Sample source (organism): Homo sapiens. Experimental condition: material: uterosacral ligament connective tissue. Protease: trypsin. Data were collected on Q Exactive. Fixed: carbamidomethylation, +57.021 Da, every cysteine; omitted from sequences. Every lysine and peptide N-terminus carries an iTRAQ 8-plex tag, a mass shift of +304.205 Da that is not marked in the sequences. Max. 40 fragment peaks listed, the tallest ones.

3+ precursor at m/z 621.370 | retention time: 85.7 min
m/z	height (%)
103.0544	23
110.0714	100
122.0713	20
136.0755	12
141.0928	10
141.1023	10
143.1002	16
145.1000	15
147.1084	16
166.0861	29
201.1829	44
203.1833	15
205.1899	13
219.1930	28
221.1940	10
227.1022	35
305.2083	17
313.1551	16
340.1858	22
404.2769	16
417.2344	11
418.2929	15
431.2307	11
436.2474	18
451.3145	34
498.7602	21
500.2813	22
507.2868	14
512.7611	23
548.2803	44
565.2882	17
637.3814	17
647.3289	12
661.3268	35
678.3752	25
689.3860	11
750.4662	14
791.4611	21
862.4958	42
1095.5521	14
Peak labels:
- immonium H, 110.0714
- intact tag, 305.2083
- b1, 436.2474
- y1, 451.3145
- b6++, 500.2813
- b2, 565.2882
- y3, 637.3814
- b3, 678.3752
- y4, 750.4662
- b4, 791.4611
- b5, 862.4958
Top candidate: MELLAHLLGEK (very high)
Chemical formula: C70[13C]14H144N20[15N]2O22S; Share of listed intensity explained: 37%; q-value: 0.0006; Source protein: Glutathione S-transferase kappa 1 (GSTK1, Q9Y2Q3); Location: 203-213; Organism: Homo sapiens; Precursor neutral mass: 1861.088 Da; Stretches of unproven order: G9-E10